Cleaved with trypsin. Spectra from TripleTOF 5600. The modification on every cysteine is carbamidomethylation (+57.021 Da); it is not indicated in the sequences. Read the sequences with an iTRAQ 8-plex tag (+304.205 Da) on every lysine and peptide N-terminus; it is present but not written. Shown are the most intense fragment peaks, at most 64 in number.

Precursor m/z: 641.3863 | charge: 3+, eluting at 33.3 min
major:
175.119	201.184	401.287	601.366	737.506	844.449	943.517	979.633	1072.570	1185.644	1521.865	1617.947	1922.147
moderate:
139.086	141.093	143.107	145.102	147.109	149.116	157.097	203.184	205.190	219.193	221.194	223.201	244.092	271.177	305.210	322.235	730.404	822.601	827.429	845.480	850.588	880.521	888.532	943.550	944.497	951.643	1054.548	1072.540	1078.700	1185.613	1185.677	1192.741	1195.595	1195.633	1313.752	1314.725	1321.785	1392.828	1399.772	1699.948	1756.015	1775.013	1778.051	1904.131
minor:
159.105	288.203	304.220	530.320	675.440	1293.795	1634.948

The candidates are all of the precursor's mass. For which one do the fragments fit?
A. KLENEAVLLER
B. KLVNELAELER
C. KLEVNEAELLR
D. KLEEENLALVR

KLEVNEAELLR, candidate C.

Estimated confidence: high
Assignments: y1+ = 175.119, int NE = 244.092, y2-NH3+ = 271.177, y2+ = 288.203, cleaved tag = 305.210, y3+ = 401.287, y4+ = 530.320, y5+ = 601.366, y6+ = 730.404, b1+ = 737.506, a2+ = 822.601, y7-NH3+ = 827.429, y7+ = 844.449, b2+ = 850.588, y8+ = 943.517, a3+ = 951.643, b3+ = 979.633, y9-H2O+ = 1054.548, y9+ = 1072.570, b4+ = 1078.700, y10+ = 1185.644, b5+ = 1192.741, a6+ = 1293.795, b6+ = 1321.785, b7+ = 1392.828, b8+ = 1521.865, b9-NH3+ = 1617.947, b9+ = 1634.948, precursor+ = 1922.147